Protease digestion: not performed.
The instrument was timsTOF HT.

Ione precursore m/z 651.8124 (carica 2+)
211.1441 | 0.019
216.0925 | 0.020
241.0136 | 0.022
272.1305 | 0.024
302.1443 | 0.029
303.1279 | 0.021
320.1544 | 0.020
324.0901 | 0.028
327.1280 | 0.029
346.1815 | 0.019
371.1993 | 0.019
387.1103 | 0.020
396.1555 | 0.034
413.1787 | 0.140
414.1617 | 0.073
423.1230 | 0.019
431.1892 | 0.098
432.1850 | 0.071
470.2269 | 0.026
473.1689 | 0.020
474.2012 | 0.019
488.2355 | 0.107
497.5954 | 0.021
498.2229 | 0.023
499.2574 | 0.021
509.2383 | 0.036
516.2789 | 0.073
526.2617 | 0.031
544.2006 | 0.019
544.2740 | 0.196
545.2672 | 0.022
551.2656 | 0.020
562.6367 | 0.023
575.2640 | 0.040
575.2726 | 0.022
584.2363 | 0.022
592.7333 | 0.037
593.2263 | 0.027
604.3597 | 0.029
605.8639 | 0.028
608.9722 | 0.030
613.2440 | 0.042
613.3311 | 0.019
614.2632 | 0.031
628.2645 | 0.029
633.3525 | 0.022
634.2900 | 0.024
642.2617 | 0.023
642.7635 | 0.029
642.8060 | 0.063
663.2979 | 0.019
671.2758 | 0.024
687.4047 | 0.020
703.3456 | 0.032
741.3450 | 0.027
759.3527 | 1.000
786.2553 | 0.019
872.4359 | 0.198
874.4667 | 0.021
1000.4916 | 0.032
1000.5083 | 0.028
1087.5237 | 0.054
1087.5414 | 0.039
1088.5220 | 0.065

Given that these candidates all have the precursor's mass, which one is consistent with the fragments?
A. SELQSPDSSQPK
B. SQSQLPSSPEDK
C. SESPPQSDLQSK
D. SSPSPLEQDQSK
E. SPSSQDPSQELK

B.

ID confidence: very strong
Ions assigned: y_7+ at 759.3527, y_8+ at 872.4359, b_5+ at 544.2740, b_4-H2O+ at 413.1787, y_4+ at 488.2355, b_4+ at 431.1892, a_5+ at 516.2789, b_4-NH3+ at 414.1617, y_10+ iso1 at 1088.5220, prec-H2O++ at 642.8060, y_10+ at 1087.5237, int. PSSPED at 613.2440, y_5+ at 575.2640, y_9+ at 1000.4916, b_5-H2O+ at 526.2617, y_7-H2O+ at 741.3450, y_4-H2O+ at 470.2269, int. PSSPE at 498.2229, b_3+ at 303.1279, int. LP at 211.1441